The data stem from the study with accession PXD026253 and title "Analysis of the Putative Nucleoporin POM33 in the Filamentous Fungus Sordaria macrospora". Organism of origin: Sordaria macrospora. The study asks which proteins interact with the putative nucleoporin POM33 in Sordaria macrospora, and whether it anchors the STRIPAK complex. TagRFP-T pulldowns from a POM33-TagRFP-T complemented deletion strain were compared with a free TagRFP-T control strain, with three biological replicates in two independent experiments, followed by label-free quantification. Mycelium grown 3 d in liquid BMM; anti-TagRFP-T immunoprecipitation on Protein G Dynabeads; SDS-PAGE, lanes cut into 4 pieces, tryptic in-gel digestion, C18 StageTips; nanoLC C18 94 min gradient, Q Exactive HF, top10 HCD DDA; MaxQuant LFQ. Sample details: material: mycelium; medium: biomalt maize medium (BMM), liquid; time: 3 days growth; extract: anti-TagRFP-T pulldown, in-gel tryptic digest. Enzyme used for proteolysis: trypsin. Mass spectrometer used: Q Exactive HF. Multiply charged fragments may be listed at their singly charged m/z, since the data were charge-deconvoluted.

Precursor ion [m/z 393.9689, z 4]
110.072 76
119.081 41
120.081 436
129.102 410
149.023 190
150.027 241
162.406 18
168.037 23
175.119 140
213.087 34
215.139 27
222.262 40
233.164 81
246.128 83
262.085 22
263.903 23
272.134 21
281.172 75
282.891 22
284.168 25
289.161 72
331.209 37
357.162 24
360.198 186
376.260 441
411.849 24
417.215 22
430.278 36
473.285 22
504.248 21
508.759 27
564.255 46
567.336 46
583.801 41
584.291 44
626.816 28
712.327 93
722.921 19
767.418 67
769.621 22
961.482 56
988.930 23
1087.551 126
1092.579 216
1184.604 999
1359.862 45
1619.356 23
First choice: FLKPAEREEIANR, almost certain, 99%
Theoretical neutral mass: 1571.8420 Da
Precursor error: +2.9 ppm
Share of listed intensity explained: 47%
Bonds covered: 7 of 12
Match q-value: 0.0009
Source protein: Major facilitator superfamily (MFS) profile domain-containing protein (SMACR_12747, A0A8S8ZWR1)
Residues: 247-259
Neutral mass: 1571.846 Da
Peak assignments:
mz,ion
175.119,y1
289.161,y2
360.198,y3
473.285,y4
508.759,y8^2+
1087.551,y9
1184.604,y10
272.134,y2-17
583.801,y10-18^2+
584.291,y10-17^2+
233.164,a2
712.327,PAEREE internal
120.081,immonium F